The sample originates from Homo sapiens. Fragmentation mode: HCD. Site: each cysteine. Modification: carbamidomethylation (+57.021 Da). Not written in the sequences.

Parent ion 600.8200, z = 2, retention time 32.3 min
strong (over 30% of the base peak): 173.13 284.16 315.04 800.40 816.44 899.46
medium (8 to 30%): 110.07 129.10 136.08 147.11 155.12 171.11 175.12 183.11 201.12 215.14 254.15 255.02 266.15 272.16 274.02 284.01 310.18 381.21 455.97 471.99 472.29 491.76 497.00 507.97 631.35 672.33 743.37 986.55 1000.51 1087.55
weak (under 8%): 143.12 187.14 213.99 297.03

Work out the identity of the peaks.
[(800.40, "y8"), (284.16, "b3-H2O"), (173.13, "a2"), (899.46, "y9"), (1000.51, "y10"), (201.12, "b2"), (743.37, "y7"), (1087.55, "y11"), (672.33, "y6"), (183.11, "b2-H2O"), (310.18, "y2"), (129.10, "y1-H2O"), (381.21, "y3"), (147.11, "y1"), (136.08, "imm Y"), (491.76, "y10-H2O++")]

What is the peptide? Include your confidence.
LSTVGAGAYAYK
Est. probability: 0.99

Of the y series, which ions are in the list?
y1, y2, y3, y6, y7, y8, y9, y10 and y11.

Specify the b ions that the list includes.
b2.

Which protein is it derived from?
Apoptosis-inducing factor 1, mitochondrial (AIFM1, O95831), residues 75 to 86.